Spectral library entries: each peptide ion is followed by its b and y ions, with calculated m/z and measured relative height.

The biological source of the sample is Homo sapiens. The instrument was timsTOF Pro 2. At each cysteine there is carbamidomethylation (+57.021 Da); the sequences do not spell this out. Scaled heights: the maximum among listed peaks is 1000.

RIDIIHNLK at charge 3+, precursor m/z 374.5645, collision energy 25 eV
* 256.15 479 <y4++>
* 270.19 499 <b2>
* 374.24 368 <y3>
* 374.73 131 <b6++>
* 385.22 1000 <b3>
* 431.75 542 <b7++>
* 498.30 801 <b4>
* 511.30 662 <y4>
* 611.39 507 <b5>
* 624.38 425 <y5>
* 737.47 163 <y6>
* 748.45 373 <b6>

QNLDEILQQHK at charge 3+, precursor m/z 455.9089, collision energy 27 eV
* 284.17 336 <y2>
* 356.19 306 <b3>
* 383.73 524 <y6++>
* 412.23 216 <y3>
* 448.25 360 <y7++>
* 471.22 375 <b4>
* 505.77 434 <y8++>
* 540.29 329 <y4>
* 562.31 83 <y9++>
* 600.26 251 <b5>
* 610.31 152 <b10++>
* 619.33 218 <y10++>
* 653.37 1000 <y5>
* 766.46 348 <y6>
* 895.50 197 <y7>
* 1010.53 505 <y8>

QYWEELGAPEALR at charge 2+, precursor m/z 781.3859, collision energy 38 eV
* 292.13 663 <b2>
* 478.21 1000 <b3>
* 585.34 936 <y5>
* 607.25 384 <b4>
* 656.37 878 <y6>
* 713.39 529 <y7>
* 736.29 250 <b5>
* 826.48 698 <y8>
* 849.38 727 <b6>
* 955.52 773 <y9>
* 977.44 192 <b8>
* 1084.56 546 <y10>
* 1270.64 314 <y11>

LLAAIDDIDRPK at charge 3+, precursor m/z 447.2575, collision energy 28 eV
* 227.18 1000 <b2>
* 298.21 581 <b3>
* 400.27 261 <y3>
* 515.29 380 <y4>
* 521.78 915 <y9++>
* 557.30 496 <y10++>
* 613.84 667 <y11++>
* 628.38 363 <y5>
* 712.39 329 <b7>
* 743.40 496 <y6>
* 858.43 611 <y7>
* 1042.55 273 <y9>
* 1113.59 598 <y10>

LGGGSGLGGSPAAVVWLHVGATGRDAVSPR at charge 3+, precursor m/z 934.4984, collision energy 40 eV
* 542.29 1000 <b7>
* 599.31 192 <b8>
* 656.34 293 <b9>
* 857.46 216 <y8>
* 911.46 240 <b12>
* 922.49 423 <b21++>
* 958.51 317 <y9>
* 1001.53 819 <b23++>
* 1029.54 320 <y10>
* 1030.06 438 <y20++>
* 1079.58 355 <b24++>
* 1102.09 468 <y22++>
* 1130.60 358 <y23++>
* 1137.09 331 <b25++>
* 1180.63 411 <b15>

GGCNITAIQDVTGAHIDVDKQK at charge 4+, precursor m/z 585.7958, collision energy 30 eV
* 275.08 182 <b3>
* 389.12 126 <b4>
* 403.27 160 <y3>
* 491.77 414 <y8++>
* 502.21 207 <b5>
* 518.29 297 <y4>
* 555.80 195 <y10++>
* 603.26 205 <b6>
* 606.32 1000 <y11++>
* 655.86 541 <y12++>
* 674.29 527 <b7>
* 713.37 721 <y13++>
* 732.39 351 <y6>
* 777.40 533 <y14++>
* 787.38 228 <b8>
* 833.94 215 <y15++>
* 845.47 252 <y7>
* 869.46 247 <y16++>
* 919.98 283 <y17++>
* 982.53 145 <y8>
* 1030.46 123 <b10>
* 1110.59 136 <y10>
* 1113.56 144 <y20++>
* 1211.64 68 <y11>

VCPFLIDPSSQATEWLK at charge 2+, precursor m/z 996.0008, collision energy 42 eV
* 260.11 1000 <b2>
* 504.23 812 <b4>
* 617.31 686 <b5>
* 730.40 320 <b6>
* 845.42 503 <b7>
* 962.49 497 <y8>
* 1049.53 531 <y9>
* 1244.60 309 <b11>
* 1261.61 594 <y11>
* 1374.69 280 <y12>

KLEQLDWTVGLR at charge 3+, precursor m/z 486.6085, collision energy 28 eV
* 288.20 312 <y2>
* 345.22 500 <y3>
* 371.23 303 <b3>
* 444.29 1000 <y4>
* 457.24 424 <b7++>
* 499.29 235 <b4>
* 545.34 609 <y5>
* 557.30 448 <b9++>
* 612.37 339 <b5>
* 727.40 240 <b6>
* 731.42 552 <y6>
* 846.45 167 <y7>
* 913.48 383 <b7>

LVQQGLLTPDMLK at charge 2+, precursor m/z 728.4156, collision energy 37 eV
* 213.16 580 <b2>
* 341.22 448 <b3>
* 469.28 948 <b4>
* 526.30 288 <b5>
* 603.32 533 <y5>
* 639.38 637 <b6>
* 704.36 458 <y6>
* 752.47 523 <b7>
* 817.45 1000 <y7>
* 853.51 764 <b8>
* 930.53 392 <y8>
* 987.55 679 <y9>
* 1115.61 382 <y10>

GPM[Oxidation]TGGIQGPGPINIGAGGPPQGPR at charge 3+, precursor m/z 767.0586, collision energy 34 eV
* 326.18 1000 <y6++>
* 403.16 462 <b4>
* 457.25 355 <y4>
* 460.19 330 <b5>
* 554.30 370 <y5>
* 630.29 283 <b7>
* 651.36 330 <y6>
* 665.86 902 <y14++>
* 708.38 292 <y7>
* 742.90 292 <y16++>
* 758.35 355 <b8>
* 765.40 451 <y8>
* 771.41 489 <y17++>
* 815.37 153 <b9>
* 835.44 306 <y18++>
* 836.44 350 <y9>
* 893.46 480 <y10>
* 969.45 272 <b11>
* 999.53 480 <y22++>
* 1006.54 289 <y11>
* 1120.59 269 <y12>
* 1179.58 263 <b13>

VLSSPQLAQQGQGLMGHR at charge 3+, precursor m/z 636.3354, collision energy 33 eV
* 213.16 428 <b2>
* 300.19 1000 <b3>
* 312.18 833 <y2>
* 369.20 994 <y3>
* 428.22 491 <y8++>
* 500.24 908 <y4>
* 670.35 676 <y6>
* 760.89 757 <y14++>
* 798.40 584 <y7>
* 804.41 630 <y15++>
* 847.92 515 <y16++>
* 855.43 266 <y8>
* 983.48 861 <y9>
* 1109.59 589 <b11>
* 1111.54 312 <y10>
* 1295.66 838 <y12>

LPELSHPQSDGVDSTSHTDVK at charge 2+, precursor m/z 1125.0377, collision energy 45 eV
* 453.27 699 <b4>
* 462.26 734 <y4>
* 677.36 1000 <b6>
* 686.35 644 <y6>
* 874.43 461 <y8>
* 1104.53 706 <b10>
* 1145.54 636 <y11>
* 1375.65 804 <b13>